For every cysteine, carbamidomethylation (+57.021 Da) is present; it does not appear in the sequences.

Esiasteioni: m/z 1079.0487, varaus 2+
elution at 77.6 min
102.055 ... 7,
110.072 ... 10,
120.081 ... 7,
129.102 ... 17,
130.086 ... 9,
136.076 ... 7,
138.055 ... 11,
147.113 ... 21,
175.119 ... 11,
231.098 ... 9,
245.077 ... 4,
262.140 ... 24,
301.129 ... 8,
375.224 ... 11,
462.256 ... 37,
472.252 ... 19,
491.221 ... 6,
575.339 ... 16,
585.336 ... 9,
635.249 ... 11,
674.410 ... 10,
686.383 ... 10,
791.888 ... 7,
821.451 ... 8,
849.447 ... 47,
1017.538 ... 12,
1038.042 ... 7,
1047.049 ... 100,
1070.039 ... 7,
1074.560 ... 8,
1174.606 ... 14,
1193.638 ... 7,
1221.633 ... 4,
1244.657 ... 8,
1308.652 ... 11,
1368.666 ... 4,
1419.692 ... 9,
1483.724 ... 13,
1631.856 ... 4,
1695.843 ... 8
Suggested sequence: VRTDITYPAGFM(ox)DVISIDK (99%)
Chemical formula: C96H153N23O31S
Theoretical neutral mass: 2156.0824 Da
Mass error: +0.2 ppm
Explained intensity: 81%
Protein match: Small ribosomal subunit protein eS4, X isoform (RPS4X, P62701)
Residues: 76-94
Assigned peaks: 120.081 [imm F] | 129.102 [y1-H2O] | 130.086 [y1-NH3] | 136.076 [imm Y] | 147.113 [y1] | 262.140 [y2] | 375.224 [y3] | 462.256 [y4] | 472.252 [b4] | 575.339 [y5] | 585.336 [b5] | 635.249 [int. PAGFM(ox)D] | 674.410 [y6] | 686.383 [b6] | 791.888 [b14++] | 821.451 [a7] | 849.447 [b7] | 1017.538 [b9] | 1047.049 [parent-CH4SO++] | 1070.039 [parent-H2O++] | 1074.560 [b10] | 1193.638 [a11] | 1221.633 [b11] | 1244.657 [y12-CH4SO] | 1308.652 [y12] | 1368.666 [b12] | 1419.692 [b13-CH4SO] | 1695.843 [b15]

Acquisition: The sample is from Homo sapiens. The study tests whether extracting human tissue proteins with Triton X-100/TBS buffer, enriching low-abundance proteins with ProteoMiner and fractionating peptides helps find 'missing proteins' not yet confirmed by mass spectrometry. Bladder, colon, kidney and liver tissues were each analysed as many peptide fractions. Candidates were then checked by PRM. The sample: material: bladder tissue; method: LC-MS/MS, Q Exactive HF. Proteins were cut into peptides with trypsin. Frag. method: HCD.